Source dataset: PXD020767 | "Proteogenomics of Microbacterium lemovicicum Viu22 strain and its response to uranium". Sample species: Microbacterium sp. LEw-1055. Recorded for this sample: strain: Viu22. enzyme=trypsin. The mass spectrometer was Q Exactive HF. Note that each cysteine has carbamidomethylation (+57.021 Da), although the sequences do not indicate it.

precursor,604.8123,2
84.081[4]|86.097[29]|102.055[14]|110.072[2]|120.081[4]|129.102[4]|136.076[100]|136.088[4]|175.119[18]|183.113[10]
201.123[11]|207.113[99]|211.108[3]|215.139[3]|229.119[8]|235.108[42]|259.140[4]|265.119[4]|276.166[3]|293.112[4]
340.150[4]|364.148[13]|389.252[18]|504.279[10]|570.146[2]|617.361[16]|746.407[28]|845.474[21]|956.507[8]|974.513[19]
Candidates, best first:
1. AYEVELDLTR (prob. 99%)
Modified residues: none
Elemental formula: C53H85N13O19
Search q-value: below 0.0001
Precursor neutral mass: 1207.610 Da
Stretches of unproven order: A1-Y2
Interpreted peaks:
86.097 L/I immonium
102.055 E immonium
136.076 Y immonium
175.119 y1
201.123 internal EV-CO
207.113 a2
211.108 internal EV-H2O
215.139 internal LT
229.119 internal EV
235.108 b2
259.140 y2-NH3
265.119 internal YE-CO
276.166 y2
293.112 internal YE
364.148 b3
389.252 y3
504.279 y4
617.361 y5
746.407 y6
845.474 y7
956.507 y8-H2O
974.513 y8